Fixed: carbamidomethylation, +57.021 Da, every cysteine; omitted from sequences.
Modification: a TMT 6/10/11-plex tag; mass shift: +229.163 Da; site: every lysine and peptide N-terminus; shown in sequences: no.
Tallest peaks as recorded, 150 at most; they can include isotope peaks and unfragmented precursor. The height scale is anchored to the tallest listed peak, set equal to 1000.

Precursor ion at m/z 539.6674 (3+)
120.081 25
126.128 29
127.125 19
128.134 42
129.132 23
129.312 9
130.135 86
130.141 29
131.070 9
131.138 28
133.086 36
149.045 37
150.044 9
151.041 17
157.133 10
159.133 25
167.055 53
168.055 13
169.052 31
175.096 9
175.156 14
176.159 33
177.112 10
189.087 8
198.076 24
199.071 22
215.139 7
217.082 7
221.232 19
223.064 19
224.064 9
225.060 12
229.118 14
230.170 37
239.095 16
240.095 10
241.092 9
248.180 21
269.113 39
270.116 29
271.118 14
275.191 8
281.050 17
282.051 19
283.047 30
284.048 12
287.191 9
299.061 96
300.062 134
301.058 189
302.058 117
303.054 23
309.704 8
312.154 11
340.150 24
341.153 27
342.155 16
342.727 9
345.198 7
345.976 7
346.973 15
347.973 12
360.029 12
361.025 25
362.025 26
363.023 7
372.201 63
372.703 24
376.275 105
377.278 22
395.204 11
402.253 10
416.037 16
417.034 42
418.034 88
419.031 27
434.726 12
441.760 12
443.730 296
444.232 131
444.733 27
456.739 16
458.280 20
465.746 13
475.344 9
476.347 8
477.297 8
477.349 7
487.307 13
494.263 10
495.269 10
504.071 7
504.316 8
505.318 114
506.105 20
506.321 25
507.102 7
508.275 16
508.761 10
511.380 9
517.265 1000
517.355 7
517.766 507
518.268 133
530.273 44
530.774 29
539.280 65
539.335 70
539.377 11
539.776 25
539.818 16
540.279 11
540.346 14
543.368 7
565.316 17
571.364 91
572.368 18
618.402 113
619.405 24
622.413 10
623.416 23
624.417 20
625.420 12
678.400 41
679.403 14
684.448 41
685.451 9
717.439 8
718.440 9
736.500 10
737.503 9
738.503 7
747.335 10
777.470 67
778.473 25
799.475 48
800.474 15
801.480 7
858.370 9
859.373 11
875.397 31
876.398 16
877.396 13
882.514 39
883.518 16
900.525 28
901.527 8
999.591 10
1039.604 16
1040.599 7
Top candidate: DLLIDTVLEK - 99%
Modified residues: only the fixed ones; Theoretical neutral mass: 1615.9802 Da; Mass error: +0.1 ppm; Intensity explained: 19%; Bond coverage: 9 of 9; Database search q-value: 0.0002; Neutral mass: 1615.980 Da
Annotated peaks: 126.128 = tag reporter, 127.125 = tag reporter, 128.134 = tag reporter, 129.132 = tag reporter, 130.135 = tag reporter, 130.141 = tag reporter, 131.138 = tag reporter, 230.170 = cleaved tag, 309.704 = y3^2+, 345.198 = b1, 376.275 = y1, 377.278 = y1 isotope, 458.280 = b2, 487.307 = y2-H2O, 505.318 = y2, 506.321 = y2 isotope, 543.368 = a3, 571.364 = b3, 572.368 = b3 isotope, 618.402 = y3, 619.405 = y3 isotope, 684.448 = b4, 685.451 = b4 isotope, 799.475 = b5, 800.474 = b5 isotope, 801.480 = b5 2nd isotope, 882.514 = b6-H2O, 883.518 = b6-H2O isotope, 900.525 = b6, 901.527 = b6 isotope, 999.591 = b7

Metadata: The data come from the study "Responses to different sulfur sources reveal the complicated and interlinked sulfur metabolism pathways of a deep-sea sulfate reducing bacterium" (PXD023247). This one is from Oceanidesulfovibrio marinus. Conditions of this sample: run type: fraction series; strain: CS1; material: cells. The peptides come from proteins digested with trypsin. Instrument: Q Exactive Plus; fragmentation: HCD.